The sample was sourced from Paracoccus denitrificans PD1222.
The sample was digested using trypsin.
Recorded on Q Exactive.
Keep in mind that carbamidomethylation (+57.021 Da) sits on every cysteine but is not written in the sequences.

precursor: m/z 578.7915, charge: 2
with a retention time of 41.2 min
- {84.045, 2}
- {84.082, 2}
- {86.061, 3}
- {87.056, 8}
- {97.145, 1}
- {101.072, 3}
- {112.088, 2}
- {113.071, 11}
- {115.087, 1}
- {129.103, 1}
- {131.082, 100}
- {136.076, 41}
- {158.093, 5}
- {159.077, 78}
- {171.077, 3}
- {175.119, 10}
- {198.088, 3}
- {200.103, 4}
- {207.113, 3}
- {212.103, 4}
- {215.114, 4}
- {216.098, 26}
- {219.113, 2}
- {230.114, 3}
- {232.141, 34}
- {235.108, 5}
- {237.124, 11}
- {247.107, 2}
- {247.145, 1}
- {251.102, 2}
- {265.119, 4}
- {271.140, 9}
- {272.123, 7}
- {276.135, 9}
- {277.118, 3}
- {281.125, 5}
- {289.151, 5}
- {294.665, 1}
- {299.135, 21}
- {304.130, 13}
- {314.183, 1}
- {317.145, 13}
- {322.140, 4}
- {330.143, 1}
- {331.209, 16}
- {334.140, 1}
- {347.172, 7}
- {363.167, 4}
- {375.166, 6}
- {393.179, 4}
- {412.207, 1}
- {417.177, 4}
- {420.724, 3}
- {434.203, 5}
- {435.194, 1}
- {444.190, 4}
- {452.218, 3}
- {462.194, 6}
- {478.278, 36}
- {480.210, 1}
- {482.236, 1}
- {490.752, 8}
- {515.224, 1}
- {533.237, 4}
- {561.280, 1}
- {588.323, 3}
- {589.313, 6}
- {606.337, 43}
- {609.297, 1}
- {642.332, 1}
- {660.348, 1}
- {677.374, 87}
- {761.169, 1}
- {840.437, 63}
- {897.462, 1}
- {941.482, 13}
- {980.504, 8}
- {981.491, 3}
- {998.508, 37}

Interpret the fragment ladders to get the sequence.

The neutral mass is 1155.568 Da for the 2+ precursor at m/z 578.7915.

y series (read from the C-terminus; start 19.018, water plus a proton):
y1 175.119: +156.101 = R
y2 232.141: +57.022 = G
y3 331.209: +99.068 = V
y4 478.278: +147.069 = F
y5 606.337: +128.059 = Q
y6 677.374: +71.037 = A
y7 840.437: +163.063 = Y
y8 941.482: +101.045 = T
y9 998.508: +57.026 = G
The whole peptide (MH+) lies 158.07 above the last y ion, matching possibly A + S, or G + T

Starting from a proton (1.007), the b series reads from the N-terminus:
b2 159.077: +158.070 = possibly A + S, or G + T
b3 216.098: +57.021 = G
b4 317.145: +101.047 = T
b5 480.210: +163.065 = Y

These singly charged ions give only part of the sequence: [gap 158.070]GTYAQFVGR.

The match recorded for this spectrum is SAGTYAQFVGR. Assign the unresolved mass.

SA accounts for the 158.070 gap (calc. 158.069).
Total: 1155.567 Da calculated, 1155.568 Da from the precursor.

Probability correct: 0.99
Fragment annotation:
mz,ion
131.082,a2
677.374,y6
159.077,b2
840.437,y7
606.337,y5
136.076,imm Y
998.508,y9
478.278,y4
232.141,y2
216.098,b3
299.135,b4-18
331.209,y3
941.482,y8
304.130,internal GTY-18
317.145,b4
237.124,internal TY-28
175.119,y1
276.135,internal QF
980.504,y9-18
490.752,y9-18(2+)
347.172,internal AQF
589.313,y5-17
462.194,b5-18
235.108,internal YA
289.151,a4
158.093,y1-17
215.114,y2-17
200.103,internal AQ
322.140,internal GTY
212.103,internal AGT-18
393.179,internal AGTY
533.237,b6-18
265.119,internal TY
363.167,internal YAQ
207.113,internal YA-28
101.072,imm Q
198.088,b3-18
230.114,internal AGT
452.218,a5
420.724,y7(2+)
247.107,internal TY-18
112.088,imm R-17
84.045,imm Q-17
412.207,y7-17(2+)
314.183,y3-17
660.348,y6-17
247.145,internal FV
480.210,b5